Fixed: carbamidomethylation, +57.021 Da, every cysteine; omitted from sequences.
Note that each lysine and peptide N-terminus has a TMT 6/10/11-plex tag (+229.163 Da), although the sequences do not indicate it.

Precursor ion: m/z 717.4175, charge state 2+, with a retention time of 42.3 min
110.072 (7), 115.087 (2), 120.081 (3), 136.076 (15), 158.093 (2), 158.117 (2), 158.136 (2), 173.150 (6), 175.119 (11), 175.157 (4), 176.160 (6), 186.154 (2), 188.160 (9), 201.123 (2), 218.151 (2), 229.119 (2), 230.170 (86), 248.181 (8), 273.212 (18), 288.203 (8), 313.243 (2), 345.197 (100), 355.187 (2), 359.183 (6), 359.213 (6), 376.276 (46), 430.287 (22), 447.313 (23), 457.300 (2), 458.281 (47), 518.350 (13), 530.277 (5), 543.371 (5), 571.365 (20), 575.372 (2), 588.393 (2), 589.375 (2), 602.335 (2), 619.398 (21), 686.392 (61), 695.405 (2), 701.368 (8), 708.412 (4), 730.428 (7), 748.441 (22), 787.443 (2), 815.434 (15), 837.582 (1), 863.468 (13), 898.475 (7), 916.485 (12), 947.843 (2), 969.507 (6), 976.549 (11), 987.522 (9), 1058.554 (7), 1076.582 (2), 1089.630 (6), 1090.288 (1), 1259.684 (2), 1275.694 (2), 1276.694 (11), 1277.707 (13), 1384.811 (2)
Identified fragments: 376.276 [y1 +K], 447.313 [y2 +A], 518.350 [y3 +A], 619.398 [y4 +T], 748.441 [y5 +E], 863.468 [y6 +D], 976.549 [y7 +L], 1089.630 [y8 +I], 345.197 [b1 +D], 458.281 [b2 +I], 571.365 [b3 +L], 686.392 [b4 +D], 815.434 [b5 +E], 916.485 [b6 +T], 987.522 [b7 +A], 1058.554 [b8 +A], 730.428 [y5-H2O], 898.475 [b6-H2O], 969.507 [b7-H2O], 430.287 [a2], 543.371 [a3], 787.443 [a5], 708.412 [precursor-H2O^2+], 201.123 [internal LD-CO], 229.119 [internal LD], 230.170 [intact tag]
Best candidate: DILDETAAK 99%
PTMs: only the fixed ones
Elemental formula: C57[13C]8H110N12[15N]2O21
Monoisotopic mass: 1432.8179 Da
Intensity explained: 76%
Cleavages seen: 8 of 8
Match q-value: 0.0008
Order taken from the database: none

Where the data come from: The material is from Mus musculus. Protein digestion was performed with trypsin. Precursors were fragmented using HCD; instrument: Q Exactive.